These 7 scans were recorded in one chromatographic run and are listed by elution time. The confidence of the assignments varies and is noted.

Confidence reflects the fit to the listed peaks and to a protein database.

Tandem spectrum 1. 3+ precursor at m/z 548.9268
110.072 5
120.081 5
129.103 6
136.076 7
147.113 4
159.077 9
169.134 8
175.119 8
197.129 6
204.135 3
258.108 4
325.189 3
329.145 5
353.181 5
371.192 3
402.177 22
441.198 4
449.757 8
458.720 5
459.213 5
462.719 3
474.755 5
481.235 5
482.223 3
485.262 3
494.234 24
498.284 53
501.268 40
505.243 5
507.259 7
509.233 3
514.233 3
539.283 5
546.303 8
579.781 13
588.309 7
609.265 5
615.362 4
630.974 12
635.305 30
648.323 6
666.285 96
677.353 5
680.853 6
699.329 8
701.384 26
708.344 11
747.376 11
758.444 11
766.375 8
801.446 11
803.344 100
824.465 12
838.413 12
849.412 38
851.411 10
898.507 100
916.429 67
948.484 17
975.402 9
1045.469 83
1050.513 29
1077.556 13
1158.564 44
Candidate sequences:
1) TGAEQLELHGDTW[Dioxidation]R | 90%
PTMs: dioxidation on W13
Precursor error: +2.8 ppm
Organism: Toxoplasma gondii
Ion assignments:
| m/z | ion |
|---|---|
| 803.344 | y6 |
| 666.285 | y5 |
| 1045.469 | y8 |
| 916.429 | y7 |
| 1158.564 | y9 |
| 635.305 | y10-NH3 2+ |
| 494.234 | y3 |
| 402.177 | y6 2+ |
| 579.781 | y9 2+ |
| 159.077 | b2 |
| 699.329 | y11-H2O 2+ |
| 175.119 | y1 |
| 609.265 | y4 |
| 481.235 | b9-H2O 2+ |
| 353.181 | internal EQL-H2O |
| 458.720 | y7 2+ |
| 110.072 | imm H |
| 329.145 | internal AEQ |
| 258.108 | internal EQ |
| 371.192 | internal EQL |
| 514.233 | y8-H2O 2+ |

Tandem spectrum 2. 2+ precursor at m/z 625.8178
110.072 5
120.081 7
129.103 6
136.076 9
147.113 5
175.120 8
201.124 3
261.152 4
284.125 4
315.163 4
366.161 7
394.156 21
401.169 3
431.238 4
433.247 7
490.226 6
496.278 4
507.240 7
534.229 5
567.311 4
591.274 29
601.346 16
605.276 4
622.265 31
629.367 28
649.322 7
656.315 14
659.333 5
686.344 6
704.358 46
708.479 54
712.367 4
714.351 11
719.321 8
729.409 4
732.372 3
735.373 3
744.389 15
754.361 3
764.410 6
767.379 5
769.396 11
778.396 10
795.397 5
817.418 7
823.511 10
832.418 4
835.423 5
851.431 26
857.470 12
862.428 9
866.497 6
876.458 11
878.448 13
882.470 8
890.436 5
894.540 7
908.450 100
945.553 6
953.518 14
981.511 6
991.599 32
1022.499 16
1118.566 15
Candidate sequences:
1) C[Pyro-carbamidomethyl]LHLDPVSQAK | 70%
2) something unlisted | 30%
Ion assignments:
| m/z | ion |
|---|---|
| 622.265 | b5 |
| 629.367 | y6 |
| 394.156 | b3 |
| 744.389 | y7 |
| 857.470 | y8 |
| 719.321 | b6 |
| 507.240 | b4 |
| 433.247 | y4 |
| 366.161 | a3 |
| 129.103 | y1-H2O |
| 110.072 | imm H |
| 147.113 | y1 |
| 201.124 | y2-NH3 |

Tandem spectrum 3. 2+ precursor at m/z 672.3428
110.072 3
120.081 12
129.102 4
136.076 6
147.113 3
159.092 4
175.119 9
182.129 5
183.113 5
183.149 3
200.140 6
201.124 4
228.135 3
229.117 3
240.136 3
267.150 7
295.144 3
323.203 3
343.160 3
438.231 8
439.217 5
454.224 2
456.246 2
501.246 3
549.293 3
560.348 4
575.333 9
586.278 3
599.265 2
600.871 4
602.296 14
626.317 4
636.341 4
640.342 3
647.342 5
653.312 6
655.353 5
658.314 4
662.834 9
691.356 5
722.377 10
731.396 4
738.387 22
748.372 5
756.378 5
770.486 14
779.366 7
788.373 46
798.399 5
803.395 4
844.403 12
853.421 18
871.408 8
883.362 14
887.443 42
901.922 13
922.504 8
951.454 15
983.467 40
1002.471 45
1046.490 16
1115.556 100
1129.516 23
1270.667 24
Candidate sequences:
1) QVLDVWTYYR isolated at M+1 | 99%
PTMs: none
Ion assignments:
| m/z | ion |
|---|---|
| 1115.556 | y8 |
| 788.373 | y5 |
| 1002.471 | y7 |
| 887.443 | y6 |
| 602.296 | y4 |
| 175.119 | y1 |
| 662.834 | precursor-H2O 2+ |
| 438.231 | b4-H2O |
| 200.140 | a2 |
| 136.076 | imm Y |
| 439.217 | b4-NH3 |
| 159.092 | imm W |
| 201.124 | internal LD-CO |
| 228.135 | b2 |
| 229.117 | internal LD |
| 501.246 | y3 |
| 456.246 | b4 |

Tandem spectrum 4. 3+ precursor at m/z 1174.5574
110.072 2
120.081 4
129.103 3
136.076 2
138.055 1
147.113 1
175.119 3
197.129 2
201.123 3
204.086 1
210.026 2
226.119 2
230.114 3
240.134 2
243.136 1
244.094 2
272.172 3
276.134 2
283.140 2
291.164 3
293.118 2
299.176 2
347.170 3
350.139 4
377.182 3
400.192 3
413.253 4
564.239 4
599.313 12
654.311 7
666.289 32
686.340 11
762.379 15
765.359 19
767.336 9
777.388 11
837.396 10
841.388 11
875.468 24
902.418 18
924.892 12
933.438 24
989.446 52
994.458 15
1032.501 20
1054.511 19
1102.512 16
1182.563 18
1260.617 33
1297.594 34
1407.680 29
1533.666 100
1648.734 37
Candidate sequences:
1) KANVDAYISGYDFSLEVISDDNISHVSC[Carbamidomethyl]GAGSK isolated at M+3 | 90%
PTMs: carbamidomethylation on C28
Organism: Toxoplasma gondii
Ion assignments:
| m/z | ion |
|---|---|
| 1533.666 | y15 |
| 989.446 | y10 |
| 1297.594 | b12 |
| 666.289 | y7 |
| 875.468 | b8 |
| 765.359 | y8 |
| 1182.563 | b11 |
| 902.418 | y9 |
| 1102.512 | y11 |
| 994.458 | y19 2+ |
| 762.379 | b7 |
| 599.313 | b6 |
| 767.336 | y15 2+ |
| 413.253 | b4 |
| 120.081 | imm F |
| 129.103 | y1-H2O |
| 201.123 | internal IS |
| 291.164 | y3 |
| 136.076 | imm Y |
| 110.072 | imm H |
| 147.113 | y1 |
| 243.136 | internal LE |

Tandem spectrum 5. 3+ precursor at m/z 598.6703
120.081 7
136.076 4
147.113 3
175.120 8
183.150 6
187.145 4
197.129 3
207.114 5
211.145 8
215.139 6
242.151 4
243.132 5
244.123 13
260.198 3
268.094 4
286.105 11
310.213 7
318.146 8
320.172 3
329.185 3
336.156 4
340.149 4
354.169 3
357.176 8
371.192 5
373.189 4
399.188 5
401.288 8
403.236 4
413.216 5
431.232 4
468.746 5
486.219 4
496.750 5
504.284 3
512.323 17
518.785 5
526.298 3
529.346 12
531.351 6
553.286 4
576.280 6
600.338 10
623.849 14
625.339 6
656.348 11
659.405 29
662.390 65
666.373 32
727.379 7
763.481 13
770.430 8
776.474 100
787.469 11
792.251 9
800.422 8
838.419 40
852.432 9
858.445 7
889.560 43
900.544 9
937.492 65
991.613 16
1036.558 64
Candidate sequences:
1) SFTLVPIVVGDLRPSGH | 90%
PTMs: none
Precursor error: +3.1 ppm
Organism: Toxoplasma gondii
Ion assignments:
| m/z | ion |
|---|---|
| 937.492 | y9 |
| 1036.558 | y10 |
| 838.419 | y8 |
| 666.373 | y6 |
| 623.849 | y12 2+ |
| 318.146 | b3-H2O |
| 310.213 | internal LVP |
| 120.081 | imm F |
| 371.192 | internal VVGD |
| 518.785 | y10 2+ |
| 207.114 | a2 |
| 336.156 | b3 |
| 553.286 | y5 |
| 431.232 | b4-H2O |

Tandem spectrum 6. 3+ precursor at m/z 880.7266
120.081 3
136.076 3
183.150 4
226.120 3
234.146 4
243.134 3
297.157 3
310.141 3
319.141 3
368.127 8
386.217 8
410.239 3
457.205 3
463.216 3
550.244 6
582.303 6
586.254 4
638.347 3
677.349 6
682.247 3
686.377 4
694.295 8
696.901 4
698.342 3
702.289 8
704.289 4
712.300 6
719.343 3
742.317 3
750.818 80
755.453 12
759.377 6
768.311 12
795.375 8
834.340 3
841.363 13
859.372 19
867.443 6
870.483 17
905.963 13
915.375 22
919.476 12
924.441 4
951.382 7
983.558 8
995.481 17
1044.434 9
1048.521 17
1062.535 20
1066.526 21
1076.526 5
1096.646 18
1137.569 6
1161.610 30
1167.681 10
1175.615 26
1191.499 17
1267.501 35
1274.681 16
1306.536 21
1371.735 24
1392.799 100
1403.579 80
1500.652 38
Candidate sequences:
1) ATYQTM[Oxidation]FPIAPPDFEFW[Dioxidation]SGGDSK | 90%
PTMs: oxidation on M6 and dioxidation on W17
Precursor error: +2.0 ppm
Organism: Toxoplasma gondii
Ion assignments:
| m/z | ion |
|---|---|
| 750.818 | y13 2+ |
| 1403.579 | y12 |
| 1500.652 | y13 |
| 915.375 | y8 |
| 1306.536 | y11 |
| 859.372 | b7 |
| 1191.499 | y10 |
| 841.363 | b7-H2O |
| 768.311 | y7 |
| 1044.434 | y9 |
| 694.295 | b6-H2O |
| 702.289 | y12 2+ |
| 795.375 | b7-CH4SO |
| 550.244 | y6 |
| 712.300 | b6 |
| 234.146 | y2 |
| 586.254 | internal PPDFE |
| 463.216 | y5 |
| 742.317 | y13-NH3 2+ |
| 120.081 | imm F |
| 136.076 | imm Y |
| 310.141 | internal PPD |

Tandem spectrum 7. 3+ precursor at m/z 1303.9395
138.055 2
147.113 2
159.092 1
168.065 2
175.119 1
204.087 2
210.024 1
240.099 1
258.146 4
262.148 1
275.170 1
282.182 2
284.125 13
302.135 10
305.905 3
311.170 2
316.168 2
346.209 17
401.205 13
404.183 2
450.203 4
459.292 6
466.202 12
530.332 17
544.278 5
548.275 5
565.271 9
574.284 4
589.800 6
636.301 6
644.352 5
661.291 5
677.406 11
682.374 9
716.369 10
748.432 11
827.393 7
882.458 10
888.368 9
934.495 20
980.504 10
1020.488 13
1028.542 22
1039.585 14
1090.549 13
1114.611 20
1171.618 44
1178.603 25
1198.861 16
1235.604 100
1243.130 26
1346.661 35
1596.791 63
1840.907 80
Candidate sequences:
1) DSVVFPAITGVSQQFC[Carbamidomethyl]TDSWC[Carbamidomethyl]SAQGPM[Oxidation]GEAFAIAQK isolated at M+3 | 85%
2) something unlisted | 15%
PTMs: carbamidomethylation on C16, carbamidomethylation on C21 and oxidation on M27
Ion assignments:
| m/z | ion |
|---|---|
| 1235.604 | y12 |
| 1171.618 | y12-CH4SO |
| 1346.661 | y13-NH3 |
| 1178.603 | y11 |
| 934.495 | y9 |
| 346.209 | y3 |
| 530.332 | y5 |
| 284.125 | b3-H2O |
| 401.205 | b4 |
| 748.432 | y7 |
| 677.406 | y6 |
| 302.135 | b3 |
| 716.369 | b7 |
| 589.800 | y11 2+ |
| 459.292 | y4 |
| 548.275 | b5 |
| 258.146 | y2-NH3 |
| 316.168 | internal FPA |
| 147.113 | y1 |
| 282.182 | internal PAI |
| 275.170 | y2 |
| 159.092 | imm W |

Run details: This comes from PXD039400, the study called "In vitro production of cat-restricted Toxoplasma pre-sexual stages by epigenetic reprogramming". Organisms in this study: Homo sapiens and Toxoplasma gondii RH. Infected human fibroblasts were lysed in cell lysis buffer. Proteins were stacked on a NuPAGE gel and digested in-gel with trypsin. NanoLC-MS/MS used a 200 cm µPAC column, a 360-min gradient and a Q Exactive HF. Recorded for this sample: strain: RH AP2XII-1 mAID / AP2XI-2 mAID; material: infected human foreskin fibroblast cells; genotype: AP2XII-1 and AP2XI-2 conditional double knockdown (auxin-inducible degron); treatment: indole-3-acetic acid (AP2 depletion); time: 48 h; medium: DMEM with 10% fetal bovine serum. Proteolytic enzyme: trypsin. Mass spectrometer: Q Exactive HF.